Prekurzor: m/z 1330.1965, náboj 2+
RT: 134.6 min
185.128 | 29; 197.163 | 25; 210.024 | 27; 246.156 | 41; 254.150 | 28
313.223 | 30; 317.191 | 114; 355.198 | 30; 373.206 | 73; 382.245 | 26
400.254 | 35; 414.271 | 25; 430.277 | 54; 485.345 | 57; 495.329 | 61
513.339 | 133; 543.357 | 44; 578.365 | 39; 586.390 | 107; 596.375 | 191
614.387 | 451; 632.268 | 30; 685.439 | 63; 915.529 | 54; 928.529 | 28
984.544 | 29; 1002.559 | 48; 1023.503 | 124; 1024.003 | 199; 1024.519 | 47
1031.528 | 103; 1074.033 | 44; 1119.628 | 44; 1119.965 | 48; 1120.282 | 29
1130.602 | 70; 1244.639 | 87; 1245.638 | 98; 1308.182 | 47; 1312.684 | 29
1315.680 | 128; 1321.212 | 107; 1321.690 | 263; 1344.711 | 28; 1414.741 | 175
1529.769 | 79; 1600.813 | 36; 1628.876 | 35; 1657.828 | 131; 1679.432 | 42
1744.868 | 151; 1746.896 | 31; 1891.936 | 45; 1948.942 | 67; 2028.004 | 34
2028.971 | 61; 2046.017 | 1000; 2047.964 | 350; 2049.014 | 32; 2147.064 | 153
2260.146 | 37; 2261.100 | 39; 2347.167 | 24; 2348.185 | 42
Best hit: KLASLTPGFSGADVANVCNEAALIAAR
Posterior probability: 0.99
Molecular formula: C115H191N33O37S | Precursor error: -0.6 ppm | Share of listed intensity explained: 84% | Precursor neutral mass: 2658.378 Da
Identified fragments:
- LA internal, 185.128
- y(2), 246.156
- b(3), 313.223
- y(3), 317.191
- ASLT internal, 373.206
- b(4)-H2O, 382.245
- b(4), 400.254
- y(4), 430.277
- a(5), 485.345
- b(5)-H2O, 495.329
- b(5), 513.339
- y(5), 543.357
- a(6), 586.390
- b(6)-H2O, 596.375
- b(6), 614.387
- y(7), 685.439
- b(9), 915.529
- y(9), 928.529
- b(10)-H2O, 984.544
- b(10), 1002.559
- b(21) 2+, 1023.503
- b(21) 2+ iso1, 1024.003
- y(10), 1031.528
- y(22) 2+, 1074.033
- b(12), 1130.602
- y(12), 1244.639
- b(13), 1245.638
- y(13), 1315.680
- parent-H2O 2+, 1321.212
- parent-NH3 2+, 1321.690
- b(14), 1344.711
- y(14), 1414.741
- b(16), 1529.769
- y(16), 1600.813
- b(17), 1628.876
- y(17), 1657.828
- y(18), 1744.868
- y(19), 1891.936
- y(20), 1948.942
- b(21)-H2O, 2028.004
- b(21)-NH3, 2028.971
- b(21), 2046.017
- y(22), 2147.064
- y(23), 2260.146
- y(24), 2347.167
- y(24) iso1, 2348.185

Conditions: Species listed for the study: Homo sapiens and Mus musculus. Enzymatic digestion was performed using trypsin. Recorded on Q Exactive.